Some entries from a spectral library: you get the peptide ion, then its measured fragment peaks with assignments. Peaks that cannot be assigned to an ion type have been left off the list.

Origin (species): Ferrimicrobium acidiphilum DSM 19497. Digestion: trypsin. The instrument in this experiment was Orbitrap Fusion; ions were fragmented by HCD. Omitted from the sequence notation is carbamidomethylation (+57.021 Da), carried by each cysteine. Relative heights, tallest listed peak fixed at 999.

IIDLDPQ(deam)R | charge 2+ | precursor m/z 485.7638
175.118	84	y1
199.180	507	a2
201.123	32	internal ID-CO
227.175	115	b2
229.118	25	internal ID
342.202	67	b3
384.187	51	y3-NH3
401.214	715	y3
516.241	61	y4
629.326	170	y5
727.331	30	y6-NH3
744.352	999	y6
857.435	206	y7
ID confidence: fairly confident

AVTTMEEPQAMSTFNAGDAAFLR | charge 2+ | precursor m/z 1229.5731
175.118	41	y1
203.102	65	internal TT
226.118	22	internal PQ
297.155	29	internal PQA
355.197	69	b4-H2O
435.270	69	y3
463.183	33	internal TTME
486.240	42	b5-H2O
491.185	36	internal TMEE
504.253	47	b5
506.310	27	y4
577.348	106	y5
615.279	35	b6-H2O
633.292	90	b6
734.340	21	a7
744.324	107	b7-H2O
749.395	104	y7
762.335	176	b7
820.434	76	y8
848.912	150	y16²⁺
934.476	133	y9
987.442	32	b9
1058.477	87	b10
1081.547	111	y10
1182.594	95	y11
1189.529	75	b11
1221.059	29	precursor-NH3²⁺
1269.622	348	y12
1400.665	234	y13
1471.697	133	y14
1599.750	34	y15
1678.794	22	y16-H2O
1679.801	50	y16-NH3
1696.811	999	y16
1808.837	24	y17-NH3
1825.855	132	y17
1937.872	23	y18-NH3
1954.894	91	y18
1955.899	119	y18 M+1
ID confidence: confident